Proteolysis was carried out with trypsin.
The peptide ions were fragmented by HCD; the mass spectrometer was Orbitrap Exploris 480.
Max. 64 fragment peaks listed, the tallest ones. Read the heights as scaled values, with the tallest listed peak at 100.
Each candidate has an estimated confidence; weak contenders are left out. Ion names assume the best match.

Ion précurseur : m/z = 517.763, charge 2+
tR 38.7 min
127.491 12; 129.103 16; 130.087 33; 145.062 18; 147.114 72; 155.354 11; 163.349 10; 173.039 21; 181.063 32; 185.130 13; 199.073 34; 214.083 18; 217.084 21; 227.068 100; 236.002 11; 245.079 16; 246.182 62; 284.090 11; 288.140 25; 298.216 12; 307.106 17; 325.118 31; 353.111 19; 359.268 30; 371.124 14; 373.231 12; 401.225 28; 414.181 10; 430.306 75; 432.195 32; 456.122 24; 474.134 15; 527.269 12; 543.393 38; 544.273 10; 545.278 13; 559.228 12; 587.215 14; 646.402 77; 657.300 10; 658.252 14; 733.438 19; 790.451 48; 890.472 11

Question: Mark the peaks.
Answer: 147.114 is y1, 246.182 is y2, 359.268 is y3, 430.306 is y4, 543.393 is y5, 646.402 is y6, 733.438 is y7, 790.451 is y8, 245.079 is b2, 129.103 is y1-H2O, 130.087 is y1-NH3, 227.068 is b2-H2O, 284.090 is b3-H2O, 371.124 is b4-H2O, 474.134 is b5-H2O, 587.215 is b6-H2O, 658.252 is b7-H2O, 217.084 is a2, 145.062 is internal-GS, 185.130 is internal-LA, 288.140 is internal-CLA, 298.216 is internal-LAL, 401.225 is internal-CLAL

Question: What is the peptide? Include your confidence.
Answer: EDGSCLALVK 99%

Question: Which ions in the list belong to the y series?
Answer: y1, y2, y3, y4, y5, y6, y7 and y8.

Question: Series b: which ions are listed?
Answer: b2.

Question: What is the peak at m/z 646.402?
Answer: m/z 646.402 is assigned as y6, that is, the last 6 residues (CLALVK), charge 1+.